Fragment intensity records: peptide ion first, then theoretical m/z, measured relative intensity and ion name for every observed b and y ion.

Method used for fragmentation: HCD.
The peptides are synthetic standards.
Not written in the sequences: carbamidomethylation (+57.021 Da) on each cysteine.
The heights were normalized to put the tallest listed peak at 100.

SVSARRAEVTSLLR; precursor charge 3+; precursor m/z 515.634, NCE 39
```
175.119 | 100 y1
187.108 | 22 b2
274.140 | 3 b3
288.203 | 6 y2
329.193 | 10 b6^2+
364.712 | 1 b7^2+
401.287 | 6 y3
429.233 | 24 b8^2+
478.767 | 3 b9^2+
488.319 | 17 y4
522.812 | 7 y9^2+
529.291 | 7 b10^2+
572.807 | 42 b11^2+
589.367 | 26 y5
600.862 | 1 y10^2+
629.349 | 24 b12^2+
679.897 | 10 y12^2+
685.891 | 11 b13^2+
688.435 | 15 y6
817.478 | 6 y7
888.515 | 7 y8
```

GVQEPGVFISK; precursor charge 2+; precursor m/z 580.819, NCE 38
```
147.113 | 15 y1
157.097 | 45 b2
234.145 | 58 y2
285.156 | 32 b3
347.229 | 25 y3
374.224 | 27 y7^2+
414.198 | 5 b4
494.297 | 46 y4
511.251 | 2 b5
593.366 | 7 y5
650.387 | 23 y6
747.440 | 100 y7
876.483 | 8 y8
1004.541 | 2 y9
```

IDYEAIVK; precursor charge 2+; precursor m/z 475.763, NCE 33
```
147.113 | 18 y1
229.118 | 31 b2
246.181 | 40 y2
359.265 | 18 y3
361.708 | 1 y6^2+
392.182 | 3 b3
430.302 | 32 y4
521.224 | 1 b4
559.345 | 26 y5
592.261 | 31 b5
722.408 | 70 y6
837.435 | 100 y7
```

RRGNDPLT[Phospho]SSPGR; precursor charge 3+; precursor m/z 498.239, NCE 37
```
157.108 | 1 b2^2+
175.119 | 4 y1
242.641 | 4 b4^2+
300.154 | 100 b5^2+
329.193 | 4 y3
348.680 | 2 b6^2+
416.225 | 3 y4
484.274 | 1 b4
503.257 | 7 y5
599.301 | 4 b5
894.408 | 1 y8
```

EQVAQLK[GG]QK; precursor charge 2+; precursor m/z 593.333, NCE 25
```
147.113 | 12 y1
258.108 | 58 b2
275.171 | 17 y2
357.177 | 24 b3
379.730 | 3 y5^2+
415.248 | 9 y6^2+
428.214 | 8 b4
464.782 | 20 y7^2+
517.309 | 43 y3
528.812 | 5 y8^2+
556.273 | 4 b5
630.393 | 55 y4
669.357 | 8 b6
758.452 | 53 y5
829.489 | 100 y6
911.495 | 6 b7
928.557 | 65 y7
1039.553 | 4 b8
```

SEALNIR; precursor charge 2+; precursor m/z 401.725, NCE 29
```
175.119 | 12 y1
217.082 | 38 b2
288.119 | 7 b3
288.203 | 5 y2
402.246 | 28 y3
515.330 | 26 y4
586.367 | 100 y5
715.410 | 5 y6
```

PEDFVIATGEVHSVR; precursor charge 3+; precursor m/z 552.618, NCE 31
```
175.119 | 22 y1
227.103 | 70 b2
249.643 | 39 y4^2+
274.187 | 8 y2
299.177 | 28 y5^2+
342.130 | 100 b3
361.219 | 55 y3
363.698 | 6 y6^2+
392.209 | 31 y7^2+
442.733 | 69 y8^2+
478.251 | 60 y9^2+
489.198 | 60 b4
498.278 | 95 y4
534.793 | 54 y10^2+
584.328 | 20 y11^2+
588.266 | 89 b5
597.347 | 44 y5
648.317 | 2 b12^2+
657.862 | 7 y12^2+
701.350 | 28 b6
715.375 | 16 y13^2+
726.389 | 18 y6
772.388 | 11 b7
779.897 | 10 y14^2+
783.411 | 73 y7
873.435 | 2 b8
884.458 | 74 y8
930.457 | 1 b9
955.496 | 86 y9
1059.499 | 4 b10
1068.580 | 36 y10
1167.648 | 4 y11
```

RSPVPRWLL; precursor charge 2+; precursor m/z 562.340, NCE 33
```
132.102 | 30 y1
244.140 | 33 b2
245.186 | 29 y2
347.211 | 48 b6^2+
440.251 | 94 b7^2+
496.793 | 44 b8^2+
537.314 | 6 b5
684.419 | 36 y5
880.540 | 100 y7
967.572 | 95 y8
```

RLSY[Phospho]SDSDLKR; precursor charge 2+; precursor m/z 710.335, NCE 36
```
175.119 | 100 y1
270.192 | 20 b2
303.214 | 11 y2
357.224 | 5 b3
416.298 | 98 y3
618.357 | 55 y5
632.284 | 4 y10^2+
802.313 | 60 b6
820.416 | 4 y7
1004.372 | 87 b8
1117.456 | 14 b9
1150.478 | 18 y9
1245.551 | 26 b10
1263.562 | 6 y10
```

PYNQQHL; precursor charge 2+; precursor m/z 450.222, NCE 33
```
261.123 | 43 b2
269.161 | 100 y2
375.166 | 16 b3
384.675 | 38 b6^2+
397.219 | 12 y3
503.225 | 18 b4
631.283 | 20 b5
639.321 | 100 y5
768.342 | 15 b6
802.384 | 96 y6
```